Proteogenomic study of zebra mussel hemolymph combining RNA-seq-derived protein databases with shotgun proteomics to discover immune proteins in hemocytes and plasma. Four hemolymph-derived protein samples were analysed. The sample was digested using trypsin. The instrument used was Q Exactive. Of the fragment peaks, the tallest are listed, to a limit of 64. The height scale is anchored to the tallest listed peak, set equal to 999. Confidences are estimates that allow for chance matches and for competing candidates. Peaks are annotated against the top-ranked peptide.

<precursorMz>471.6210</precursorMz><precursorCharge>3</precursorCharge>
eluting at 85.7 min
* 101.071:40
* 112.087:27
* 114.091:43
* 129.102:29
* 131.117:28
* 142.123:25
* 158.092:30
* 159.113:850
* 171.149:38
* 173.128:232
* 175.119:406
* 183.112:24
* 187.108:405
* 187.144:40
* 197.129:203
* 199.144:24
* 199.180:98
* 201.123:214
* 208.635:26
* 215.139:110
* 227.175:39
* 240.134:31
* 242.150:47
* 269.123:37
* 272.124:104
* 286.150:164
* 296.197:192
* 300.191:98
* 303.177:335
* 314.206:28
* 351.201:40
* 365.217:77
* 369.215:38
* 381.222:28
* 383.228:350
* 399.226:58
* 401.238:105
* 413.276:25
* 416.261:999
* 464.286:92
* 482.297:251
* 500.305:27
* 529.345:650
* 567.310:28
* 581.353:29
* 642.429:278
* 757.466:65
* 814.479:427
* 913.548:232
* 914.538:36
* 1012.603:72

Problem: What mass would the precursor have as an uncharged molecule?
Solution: 1411.841 Da, where the mass equals 3 times (m/z − 1.00728).

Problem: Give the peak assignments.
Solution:
mz,ion
175.119,y1
303.177,y2
416.261,y3
208.635,y3²⁺
529.345,y4
642.429,y5
814.479,y7
913.548,y8
187.108,b2
300.191,b3
401.238,b4
500.305,b5
158.092,y1-NH3
286.150,y2-NH3
399.226,y7-NH3²⁺
383.228,b4-H2O
482.297,b5-H2O
159.113,a2
171.149,VV-CO internal
173.128,TV-CO internal
183.112,TV-H2O internal
187.144,IT-CO internal
197.129,IT-H2O internal
199.144,VV internal
199.180,LL-CO internal
201.123,TV internal
215.139,IT internal
227.175,LL internal
242.150,LQ internal
272.124,VGD internal
296.197,VIT-H2O internal
314.206,VIT internal
413.276,VITV internal
101.071,Q immonium
112.087,R-NH3 immonium

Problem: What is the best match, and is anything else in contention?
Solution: SVITVVGDLLLQR (99%)

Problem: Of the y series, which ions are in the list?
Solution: y1, y2, y3, y4, y5, y7 and y8.